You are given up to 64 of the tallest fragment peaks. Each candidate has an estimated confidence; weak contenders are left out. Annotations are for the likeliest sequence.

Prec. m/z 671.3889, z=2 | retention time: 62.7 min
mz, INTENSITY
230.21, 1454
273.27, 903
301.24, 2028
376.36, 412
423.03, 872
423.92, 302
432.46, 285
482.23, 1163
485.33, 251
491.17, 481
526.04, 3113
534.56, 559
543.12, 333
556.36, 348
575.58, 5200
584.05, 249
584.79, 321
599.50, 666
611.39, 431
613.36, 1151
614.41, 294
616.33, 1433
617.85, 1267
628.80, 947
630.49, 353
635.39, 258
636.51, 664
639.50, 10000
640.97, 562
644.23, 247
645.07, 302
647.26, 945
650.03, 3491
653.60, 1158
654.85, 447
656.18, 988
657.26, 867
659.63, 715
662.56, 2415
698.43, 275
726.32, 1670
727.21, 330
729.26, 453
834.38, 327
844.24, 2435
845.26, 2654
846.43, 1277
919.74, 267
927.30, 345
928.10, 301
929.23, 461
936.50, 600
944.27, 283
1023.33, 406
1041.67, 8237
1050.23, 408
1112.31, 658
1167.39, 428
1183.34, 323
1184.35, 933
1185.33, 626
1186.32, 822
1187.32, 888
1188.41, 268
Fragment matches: 616.33 y6, 1041.67 y10, 301.24 b1, 485.33 b3, 613.36 b4, 726.32 b5, 936.50 b7, 273.27 a1, 698.43 a5, 662.56 precursor-H2O²⁺, 614.41 b4 iso1, 727.21 b5 iso1
First choice: [+229.1629]-APSQLPLSGSR
Chance of being right: 99%
Monoisotopic mass: 1340.7615 Da
Error: +1.3 ppm
Bonds covered: 5 of 10
Protein's organism: Homo sapiens
Precursor neutral mass: 1340.763 Da

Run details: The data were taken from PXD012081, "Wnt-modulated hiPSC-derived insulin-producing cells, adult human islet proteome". The biological material was derived from Homo sapiens. Conditions of this sample: run type: fraction series; material: hiPSC-derived pancreatic endocrine cells and adult pancreatic islets (mixed in TMT pool); extract: basic pH reversed-phase peptide fraction. Proteins were proteolysed with trypsin. How were the spectra acquired? On Orbitrap Fusion, using CID. Fragment m/z values are accurate only to about 0.5.